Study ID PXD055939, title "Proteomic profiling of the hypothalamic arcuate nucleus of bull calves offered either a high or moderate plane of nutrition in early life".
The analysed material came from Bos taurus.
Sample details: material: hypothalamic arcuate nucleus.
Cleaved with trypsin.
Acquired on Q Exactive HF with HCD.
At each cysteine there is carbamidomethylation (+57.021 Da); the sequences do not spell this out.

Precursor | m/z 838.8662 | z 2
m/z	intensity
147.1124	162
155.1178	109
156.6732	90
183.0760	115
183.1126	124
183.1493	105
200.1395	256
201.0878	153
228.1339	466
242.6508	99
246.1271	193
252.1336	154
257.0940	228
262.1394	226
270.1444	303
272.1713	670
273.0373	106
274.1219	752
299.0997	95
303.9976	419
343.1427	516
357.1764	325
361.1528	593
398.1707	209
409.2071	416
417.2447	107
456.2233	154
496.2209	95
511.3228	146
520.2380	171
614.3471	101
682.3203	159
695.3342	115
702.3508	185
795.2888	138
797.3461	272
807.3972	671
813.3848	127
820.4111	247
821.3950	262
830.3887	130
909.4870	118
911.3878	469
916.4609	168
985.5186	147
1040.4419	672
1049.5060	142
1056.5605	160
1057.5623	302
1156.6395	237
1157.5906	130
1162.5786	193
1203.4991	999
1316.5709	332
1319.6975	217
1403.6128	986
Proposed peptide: LCSLYENDCIFDK
Estimated confidence: secure
Other contenders: nothing close
Mass error: -2.6 ppm
Explained intensity: 46%
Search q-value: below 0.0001
Observed mass: 1675.718 Da
Identified fragments: 147.1124 is y1, 262.1394 is y2, 409.2071 is y3, 682.3203 is y5, 797.3461 is y6, 911.3878 is y7, 1040.4419 is y8, 1203.4991 is y9, 1316.5709 is y10, 1403.6128 is y11, 274.1219 is b2, 361.1528 is b3, 343.1427 is b3-H2O, 456.2233 is b4-H2O, 246.1271 is a2, 520.2380 is internal LYEN